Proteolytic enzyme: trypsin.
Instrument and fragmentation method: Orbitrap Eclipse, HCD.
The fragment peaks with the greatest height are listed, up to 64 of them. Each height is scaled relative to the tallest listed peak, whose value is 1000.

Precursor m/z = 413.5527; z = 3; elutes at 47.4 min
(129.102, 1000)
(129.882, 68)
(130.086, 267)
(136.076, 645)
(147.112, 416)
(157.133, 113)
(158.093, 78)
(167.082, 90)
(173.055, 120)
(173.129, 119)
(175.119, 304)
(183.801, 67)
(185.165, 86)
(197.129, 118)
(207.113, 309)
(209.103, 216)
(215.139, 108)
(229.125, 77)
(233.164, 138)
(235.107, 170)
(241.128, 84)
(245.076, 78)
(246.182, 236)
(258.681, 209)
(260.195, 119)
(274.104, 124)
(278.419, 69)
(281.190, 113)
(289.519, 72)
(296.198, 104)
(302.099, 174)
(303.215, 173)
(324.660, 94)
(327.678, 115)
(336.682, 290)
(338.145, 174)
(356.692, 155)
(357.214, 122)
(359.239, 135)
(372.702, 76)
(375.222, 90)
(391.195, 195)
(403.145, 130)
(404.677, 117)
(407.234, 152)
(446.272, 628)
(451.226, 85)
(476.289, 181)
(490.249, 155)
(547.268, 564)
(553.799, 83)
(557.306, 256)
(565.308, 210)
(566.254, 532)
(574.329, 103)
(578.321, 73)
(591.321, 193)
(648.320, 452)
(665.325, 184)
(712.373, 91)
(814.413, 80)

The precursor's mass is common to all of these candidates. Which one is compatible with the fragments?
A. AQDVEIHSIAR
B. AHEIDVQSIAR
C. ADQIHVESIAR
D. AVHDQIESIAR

B, which is AHEIDVQSIAR.

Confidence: 0.99
Ion assignments:
158.093 y1-NH3+
175.119 y1+
209.103 b2+
338.145 b3+
359.239 y3+
446.272 y4+
451.226 b4+
557.306 y5-NH3+
566.254 b5+
574.329 y5+
665.325 b6+